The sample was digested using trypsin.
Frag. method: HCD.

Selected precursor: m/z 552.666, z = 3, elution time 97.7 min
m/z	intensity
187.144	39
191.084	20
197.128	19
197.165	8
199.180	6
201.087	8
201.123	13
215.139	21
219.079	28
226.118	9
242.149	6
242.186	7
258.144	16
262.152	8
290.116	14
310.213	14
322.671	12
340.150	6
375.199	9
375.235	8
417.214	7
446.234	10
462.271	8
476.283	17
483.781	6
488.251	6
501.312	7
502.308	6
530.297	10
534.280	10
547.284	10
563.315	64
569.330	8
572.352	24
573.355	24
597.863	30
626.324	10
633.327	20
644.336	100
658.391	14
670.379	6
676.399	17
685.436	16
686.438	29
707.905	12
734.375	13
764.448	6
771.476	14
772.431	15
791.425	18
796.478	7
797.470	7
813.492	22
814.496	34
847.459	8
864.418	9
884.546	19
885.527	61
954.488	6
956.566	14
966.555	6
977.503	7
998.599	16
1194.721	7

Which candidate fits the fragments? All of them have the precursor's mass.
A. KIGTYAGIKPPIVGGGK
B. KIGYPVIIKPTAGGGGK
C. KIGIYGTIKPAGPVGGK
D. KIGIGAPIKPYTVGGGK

B = KIGYPVIIKPTAGGGGK. Ion types: b and y; matched: 4 for A, 15 for B, 3 for C and 3 for D.

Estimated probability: 0.99
What each peak is:
644.336	y8
597.863	y13++
998.599	y11
772.431	y9
771.476	b7
658.391	b6
310.213	internal-PVI
322.671	y8++
707.905	y15++
626.324	y8-H2O
547.284	y7
446.234	y6
375.199	y5
462.271	b4
417.214	internal-GYPV
242.186	b2
1194.721	y13
764.448	y16++
Likely also present: M[+15.9949]AAQIANVLR, 2+, precursor 551.81. Ions: b2 219.079, b3 290.116, y4 501.312, y5 572.352, y6 685.436, y7 813.492